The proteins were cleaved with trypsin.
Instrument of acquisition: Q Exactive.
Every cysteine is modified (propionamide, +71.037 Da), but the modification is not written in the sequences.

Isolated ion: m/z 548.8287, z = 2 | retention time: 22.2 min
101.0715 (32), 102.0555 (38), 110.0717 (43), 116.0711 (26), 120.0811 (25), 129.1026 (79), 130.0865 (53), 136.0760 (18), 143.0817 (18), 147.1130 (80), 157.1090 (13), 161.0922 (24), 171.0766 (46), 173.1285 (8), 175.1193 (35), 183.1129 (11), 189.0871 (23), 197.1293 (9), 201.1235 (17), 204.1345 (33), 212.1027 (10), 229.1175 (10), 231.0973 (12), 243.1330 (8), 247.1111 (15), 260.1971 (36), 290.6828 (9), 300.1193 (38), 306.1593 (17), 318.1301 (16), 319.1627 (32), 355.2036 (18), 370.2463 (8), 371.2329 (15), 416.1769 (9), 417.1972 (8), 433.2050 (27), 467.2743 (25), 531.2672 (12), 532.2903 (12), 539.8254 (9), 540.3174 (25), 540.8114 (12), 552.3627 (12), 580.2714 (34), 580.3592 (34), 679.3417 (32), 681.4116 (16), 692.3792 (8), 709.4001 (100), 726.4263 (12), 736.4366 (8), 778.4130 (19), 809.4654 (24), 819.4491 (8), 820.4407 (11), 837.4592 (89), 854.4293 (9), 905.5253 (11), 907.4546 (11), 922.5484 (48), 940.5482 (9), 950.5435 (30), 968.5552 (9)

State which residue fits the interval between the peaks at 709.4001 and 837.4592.
Spacing 128.0591 -> glutamine (Q), residue mass 128.0586.

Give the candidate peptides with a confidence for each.
RPVNLEQLK (prob. 0.99)

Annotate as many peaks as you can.
ion	m/z
imm. Q	101.0715
imm. E	102.0555
y1-H2O	129.1026
y1-NH3	130.0865
y1	147.1130
y2	260.1971
b5++	290.6828
b6++	355.2036
y3-H2O	370.2463
y3-NH3	371.2329
b4	467.2743
parent-H2O++	539.8254
parent-NH3++	540.3174
a5	552.3627
b5	580.3592
b6-NH3	692.3792
b6	709.4001
a7	809.4654
b7-H2O	819.4491
b7-NH3	820.4407
b7	837.4592
a8	922.5484
y8	940.5482
b8	950.5435

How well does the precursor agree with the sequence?
With a calculated m/z of 548.8273, the error comes to +2.6 ppm.

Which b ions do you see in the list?
b4, b5, b6, b7 and b8.

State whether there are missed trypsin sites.
Missed sites: 0.